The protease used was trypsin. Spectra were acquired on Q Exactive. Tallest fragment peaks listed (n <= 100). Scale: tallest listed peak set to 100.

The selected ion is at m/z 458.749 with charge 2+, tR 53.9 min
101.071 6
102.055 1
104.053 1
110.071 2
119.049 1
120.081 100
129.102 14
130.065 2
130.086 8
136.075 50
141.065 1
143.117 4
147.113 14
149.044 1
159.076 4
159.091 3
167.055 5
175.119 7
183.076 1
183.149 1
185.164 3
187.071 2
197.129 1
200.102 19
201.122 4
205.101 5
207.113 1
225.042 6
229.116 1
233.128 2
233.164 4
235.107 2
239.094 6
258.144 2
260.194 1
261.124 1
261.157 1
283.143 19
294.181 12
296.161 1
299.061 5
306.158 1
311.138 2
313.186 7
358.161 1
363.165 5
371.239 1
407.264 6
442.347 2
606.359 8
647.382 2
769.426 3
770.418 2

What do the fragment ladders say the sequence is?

Taking the precursor at m/z 458.749 with its charge of 2+, we get a neutral mass of 915.483 Da.

With water plus a proton (19.018) as the starting point, the y ladder from the C-terminus reads:
y1 147.113: +128.095 = K
y2 294.181: +147.068 = F
y3 407.264: +113.083 = L/I
y5 606.359: +199.095 = a gap that could be A + Q
y6 769.426: +163.067 = Y
Last y ion to MH+: 147.06 = F

Combined: FY<199.095>LFK. These steps give only the mass of each gap. L stands for leucine or isoleucine, which have the same mass.

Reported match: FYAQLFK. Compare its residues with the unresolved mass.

199.095 = AQ (calculated 199.096)
The peptide's calculated mass is 915.485 Da.

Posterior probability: 98%
Explained peaks:
101.071 immonium Q
120.081 immonium F
129.102 y1-H2O
130.086 y1-NH3
136.075 immonium Y
147.113 y1
200.102 AQ internal
207.113 YA-CO internal
235.107 YA internal
283.143 a2
294.181 y2
311.138 b2
313.186 AQL internal
363.165 YAQ internal
407.264 y3
606.359 y5
769.426 y6